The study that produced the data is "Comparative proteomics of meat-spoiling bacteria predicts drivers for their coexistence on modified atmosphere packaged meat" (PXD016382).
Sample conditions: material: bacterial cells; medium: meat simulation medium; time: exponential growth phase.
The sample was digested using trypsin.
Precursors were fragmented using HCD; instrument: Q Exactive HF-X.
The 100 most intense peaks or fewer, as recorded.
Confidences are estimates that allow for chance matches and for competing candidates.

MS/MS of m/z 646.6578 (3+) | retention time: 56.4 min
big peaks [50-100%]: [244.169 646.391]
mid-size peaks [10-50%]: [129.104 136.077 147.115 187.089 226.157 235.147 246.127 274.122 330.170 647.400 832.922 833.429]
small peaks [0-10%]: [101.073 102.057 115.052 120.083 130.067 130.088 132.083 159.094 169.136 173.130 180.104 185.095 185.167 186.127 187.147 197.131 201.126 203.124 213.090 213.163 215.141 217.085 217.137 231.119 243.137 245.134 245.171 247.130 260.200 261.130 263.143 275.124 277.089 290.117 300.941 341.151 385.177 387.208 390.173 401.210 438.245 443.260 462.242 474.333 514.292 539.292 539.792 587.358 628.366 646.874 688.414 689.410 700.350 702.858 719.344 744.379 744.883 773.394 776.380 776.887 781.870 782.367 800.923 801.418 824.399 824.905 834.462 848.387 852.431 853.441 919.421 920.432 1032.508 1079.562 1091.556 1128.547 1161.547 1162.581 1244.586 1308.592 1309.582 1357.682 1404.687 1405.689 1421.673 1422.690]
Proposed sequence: SWLM(ox)ELAEEQFAKDPK
Confidence: 99%
Competing matches: -
Elemental formula: C87H132N20O28S | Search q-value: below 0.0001 | Protein match: Decarboxylating 6-phosphogluconate dehydrogenase (gnd, A0AB35G114) | Species: Leuconostoc gelidum
Annotated peaks:
mz,ion
244.169,y2
274.122,b2
246.127,a2
129.104,y1-H2O
147.115,y1
235.147,y4-H2O 2+
226.157,y2-H2O
833.429,y14 2+ isotope
832.922,y14 2+
120.083,Imm-F
390.173,int LM(ox)E
245.171,y2 isotope
776.380,y13 2+
1162.581,y10
800.923,y14-CH4SO 2+
215.141,int EL-CO
180.104,y3 2+
387.208,b3
776.887,y13 2+ isotope
159.094,Imm-W
275.124,b2 isotope
130.088,y1-NH3
213.090,int DP
277.089,int M(ox)E
261.130,int LM(ox)
824.399,y14-NH3 2+
462.242,int FAKD
702.858,y12 2+
1091.556,y9
102.057,Imm-E
824.905,y14-NH3 2+ isotope
247.130,a2 isotope
744.379,y13-CH4SO 2+
782.367,b13-NH3 2+ isotope
781.870,b13-NH3 2+
185.095,int DP-CO
243.137,int EL
101.073,Imm-Q
744.883,y13-CH4SO 2+ isotope